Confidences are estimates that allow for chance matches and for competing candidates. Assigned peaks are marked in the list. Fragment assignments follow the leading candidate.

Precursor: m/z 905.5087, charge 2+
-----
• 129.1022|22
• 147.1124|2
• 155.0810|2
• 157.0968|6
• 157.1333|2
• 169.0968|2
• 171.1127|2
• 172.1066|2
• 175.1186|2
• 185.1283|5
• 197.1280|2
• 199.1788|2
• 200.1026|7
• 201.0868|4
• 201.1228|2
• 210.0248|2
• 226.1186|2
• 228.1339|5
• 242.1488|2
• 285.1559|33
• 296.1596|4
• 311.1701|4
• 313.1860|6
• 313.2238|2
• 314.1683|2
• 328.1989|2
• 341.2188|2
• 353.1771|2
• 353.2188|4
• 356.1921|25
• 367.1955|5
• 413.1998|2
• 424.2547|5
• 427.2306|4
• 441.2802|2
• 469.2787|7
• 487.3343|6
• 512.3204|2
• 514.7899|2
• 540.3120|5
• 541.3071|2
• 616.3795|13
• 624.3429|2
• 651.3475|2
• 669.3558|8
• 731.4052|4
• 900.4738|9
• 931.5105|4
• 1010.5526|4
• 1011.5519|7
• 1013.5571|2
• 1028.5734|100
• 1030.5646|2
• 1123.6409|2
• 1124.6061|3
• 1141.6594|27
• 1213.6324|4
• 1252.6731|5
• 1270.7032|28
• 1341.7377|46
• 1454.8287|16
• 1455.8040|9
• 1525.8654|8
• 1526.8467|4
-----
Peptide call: not identified
Precursor neutral mass: 1809.003 Da

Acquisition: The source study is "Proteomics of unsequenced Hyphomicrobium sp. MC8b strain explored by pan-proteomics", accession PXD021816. Sample species: Hyphomicrobium sp. MC8b. Experimental condition: strain: MC8b; material: cells; medium: mineral minimal medium; time: exponential phase; genome: PRJEB40967. Digestion was done with trypsin. Instrument for these spectra: Q Exactive HF.